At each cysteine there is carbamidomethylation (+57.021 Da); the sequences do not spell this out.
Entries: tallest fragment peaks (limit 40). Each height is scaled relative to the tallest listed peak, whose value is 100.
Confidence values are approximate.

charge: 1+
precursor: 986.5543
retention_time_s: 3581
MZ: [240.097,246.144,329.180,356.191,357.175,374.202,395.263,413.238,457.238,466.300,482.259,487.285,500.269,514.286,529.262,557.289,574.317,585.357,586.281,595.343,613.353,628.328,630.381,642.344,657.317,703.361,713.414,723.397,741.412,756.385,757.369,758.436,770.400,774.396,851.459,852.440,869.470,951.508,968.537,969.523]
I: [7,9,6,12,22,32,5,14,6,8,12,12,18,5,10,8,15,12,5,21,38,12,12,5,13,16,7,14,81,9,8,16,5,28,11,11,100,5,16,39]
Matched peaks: y2 (246.144); y3 (374.202); y4 (487.285); y5 (574.317); y6 (703.361); y7 (774.396); b4 (413.238); b5 (500.269); b6 (613.353); b7 (741.412); b8 (869.470); y3-H2O (356.191); y5-NH3 (557.289); y7-H2O (756.385); y7-NH3 (757.369); b5-H2O (482.259); b6-H2O (595.343); b7-H2O (723.397); b8-H2O (851.459); b8-NH3 (852.440); a6 (585.357); a7 (713.414); prec-H2O (968.537); prec-NH3 (969.523); internal SLQ (329.180); internal SLQQ (457.238)
Best candidate: IVAESLQQV (confidence 99%)
Modified residues: none
Theoretical neutral mass: 985.5444 Da
Mass error: +2.6 ppm
Bond coverage: 7 of 8
From protein: Signal transducer and activator of transcription 1-alpha/beta (STAT1, P42224)
Precursor neutral mass: 985.547 Da
Order taken from the database: I1-V2

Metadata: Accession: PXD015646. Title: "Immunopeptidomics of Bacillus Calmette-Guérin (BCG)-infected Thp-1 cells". Conditions of this sample: organism: Homo sapiens infected with Mycobacterium bovis BCG; strain: THP-1; material: macrophage-like cells (PMA-differentiated); treatment: infection with BCG-GFP; extract: HLA class I-bound peptides (W6/32 immunoprecipitation); fraction: pooled even HPLC fractions. Data were acquired on peptides that had not been treated with a protease. The instrument used was Orbitrap Fusion Lumos.